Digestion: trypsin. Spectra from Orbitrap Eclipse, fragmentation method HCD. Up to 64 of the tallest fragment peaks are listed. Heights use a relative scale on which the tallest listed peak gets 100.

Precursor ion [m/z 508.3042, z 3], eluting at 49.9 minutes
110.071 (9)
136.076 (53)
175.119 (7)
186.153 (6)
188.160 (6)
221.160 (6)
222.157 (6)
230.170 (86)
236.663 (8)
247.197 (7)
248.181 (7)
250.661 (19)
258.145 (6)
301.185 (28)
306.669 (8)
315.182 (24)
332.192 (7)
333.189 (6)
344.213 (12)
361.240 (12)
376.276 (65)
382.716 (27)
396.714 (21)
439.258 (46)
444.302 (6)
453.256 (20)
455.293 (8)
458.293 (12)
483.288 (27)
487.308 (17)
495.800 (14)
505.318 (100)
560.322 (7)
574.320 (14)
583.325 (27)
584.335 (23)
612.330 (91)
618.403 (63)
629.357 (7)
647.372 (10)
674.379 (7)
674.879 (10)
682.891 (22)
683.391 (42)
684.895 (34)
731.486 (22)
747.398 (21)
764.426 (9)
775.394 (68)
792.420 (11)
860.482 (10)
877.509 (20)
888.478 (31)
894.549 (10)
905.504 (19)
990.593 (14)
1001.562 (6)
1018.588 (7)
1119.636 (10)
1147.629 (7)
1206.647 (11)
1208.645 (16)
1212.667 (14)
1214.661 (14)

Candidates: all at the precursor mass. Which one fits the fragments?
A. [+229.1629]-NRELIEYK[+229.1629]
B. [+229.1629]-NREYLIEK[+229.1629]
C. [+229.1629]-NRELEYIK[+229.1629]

Answer: B ([+229.1629]-NREYLIEK[+229.1629]). b and y ions matched in the spectrum: 8 for A, 16 for B and 8 for C.

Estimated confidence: 0.99
Ion assignments: immonium Y 136.08; whole tag 230.17; b2^2 250.66; b3-17^2 306.67; b3^2 315.18; b1 344.21; y1 376.28; b4^2 396.71; b5^2 453.26; b2-17 483.29; y2-18 487.31; y2 505.32; b7^2 574.32; b3-17 612.33; y3 618.40; b3 629.36; y4 731.49; a4 764.43; b4-17 775.39; b4 792.42; a5 877.51; b5-17 888.48; y5 894.55; b5 905.50; a6 990.59; b6-17 1001.56; b6 1018.59; a7 1119.64; b7 1147.63